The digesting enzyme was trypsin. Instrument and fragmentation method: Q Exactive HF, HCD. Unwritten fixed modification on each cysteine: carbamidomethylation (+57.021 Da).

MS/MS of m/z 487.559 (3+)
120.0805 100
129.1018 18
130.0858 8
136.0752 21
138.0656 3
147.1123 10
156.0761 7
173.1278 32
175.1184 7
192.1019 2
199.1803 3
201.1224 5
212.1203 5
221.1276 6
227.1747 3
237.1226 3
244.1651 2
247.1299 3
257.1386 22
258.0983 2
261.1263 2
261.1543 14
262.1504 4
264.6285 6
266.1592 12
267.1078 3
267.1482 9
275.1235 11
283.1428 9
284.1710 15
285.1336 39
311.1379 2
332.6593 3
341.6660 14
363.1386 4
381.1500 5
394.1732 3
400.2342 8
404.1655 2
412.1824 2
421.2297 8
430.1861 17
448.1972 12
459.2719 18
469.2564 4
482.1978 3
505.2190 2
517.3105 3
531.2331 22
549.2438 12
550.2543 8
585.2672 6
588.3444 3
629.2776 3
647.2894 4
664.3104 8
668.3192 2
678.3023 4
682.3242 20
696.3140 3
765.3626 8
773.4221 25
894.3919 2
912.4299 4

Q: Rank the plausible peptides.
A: HFYTFTNEHHK
Estimated confidence: 99%

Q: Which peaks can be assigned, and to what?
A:
120.0805: immonium F
129.1018: y1-H2O
130.0858: y1-NH3
136.0752: immonium Y
147.1123: y1
257.1386: a2
266.1592: y2-H2O
267.1078: int EH
275.1235: b4^2
283.1428: int FY-CO
284.1710: y2
285.1336: b2
311.1379: int FY
332.6593: y5^2
363.1386: int NEH-H2O
381.1500: int NEH
394.1732: int FYT-H2O
404.1655: int EHH
412.1824: int FYT
421.2297: y3
430.1861: b3-H2O
448.1972: b3
482.1978: int TNEH
531.2331: b4-H2O
549.2438: b4
647.2894: y5-NH3
664.3104: y5
668.3192: a5
678.3023: b5-H2O
696.3140: b5
765.3626: y6
912.4299: y7

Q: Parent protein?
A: Exosome complex exonuclease RRP44 (Dis3, Q9CSH3), residues 119 to 129.

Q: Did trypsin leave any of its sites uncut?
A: Zero missed sites.